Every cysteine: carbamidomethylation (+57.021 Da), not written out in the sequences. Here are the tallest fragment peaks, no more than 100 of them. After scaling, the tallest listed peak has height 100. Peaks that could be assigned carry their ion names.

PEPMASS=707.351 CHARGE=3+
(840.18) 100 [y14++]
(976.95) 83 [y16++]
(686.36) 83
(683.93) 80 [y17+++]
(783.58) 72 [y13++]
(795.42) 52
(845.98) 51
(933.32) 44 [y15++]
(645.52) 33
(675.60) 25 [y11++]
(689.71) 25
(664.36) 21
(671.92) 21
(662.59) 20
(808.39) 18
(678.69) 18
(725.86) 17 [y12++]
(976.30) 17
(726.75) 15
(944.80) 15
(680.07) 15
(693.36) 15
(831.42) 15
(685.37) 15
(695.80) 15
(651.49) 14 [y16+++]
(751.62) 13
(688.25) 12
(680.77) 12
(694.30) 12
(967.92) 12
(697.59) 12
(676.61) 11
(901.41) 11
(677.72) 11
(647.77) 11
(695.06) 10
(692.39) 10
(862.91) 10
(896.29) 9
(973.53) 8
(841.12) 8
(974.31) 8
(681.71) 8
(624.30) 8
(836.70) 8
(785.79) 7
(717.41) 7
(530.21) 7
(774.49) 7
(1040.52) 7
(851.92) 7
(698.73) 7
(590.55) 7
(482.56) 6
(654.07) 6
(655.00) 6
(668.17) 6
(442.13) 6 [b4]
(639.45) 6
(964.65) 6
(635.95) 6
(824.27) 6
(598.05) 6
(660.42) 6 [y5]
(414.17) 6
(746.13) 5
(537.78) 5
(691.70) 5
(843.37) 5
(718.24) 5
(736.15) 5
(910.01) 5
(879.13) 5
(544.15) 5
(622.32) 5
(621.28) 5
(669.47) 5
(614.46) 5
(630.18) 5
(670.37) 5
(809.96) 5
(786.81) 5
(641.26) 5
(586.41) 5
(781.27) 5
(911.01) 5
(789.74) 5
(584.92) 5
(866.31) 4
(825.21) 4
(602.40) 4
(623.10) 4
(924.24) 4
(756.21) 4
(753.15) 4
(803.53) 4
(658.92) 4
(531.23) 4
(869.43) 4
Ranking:
- APSWIDTGLSEM(+15.99)RLEKDR: 0.99
Mods: oxidation on M12; Chemical formula: C90H146N26O31S; Calculated mass: 2119.0368 Da; Share of listed intensity explained: 32%; Backbone bonds with an ion: 8 of 17; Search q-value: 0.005; Protein: Alpha-crystallin B chain (Cryab, P23927); Position in protein: 57-74; Species: Mus musculus; Precursor neutral mass: 2119.031 Da; Residues the ladder does not order: G8-R13, L14-R18

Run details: Taxonomy: Mus musculus. Digestion was done with trypsin. Spectra were recorded on LTQ Orbitrap Elite using CID fragmentation. The fragment scans are low resolution (about ±0.5 m/z).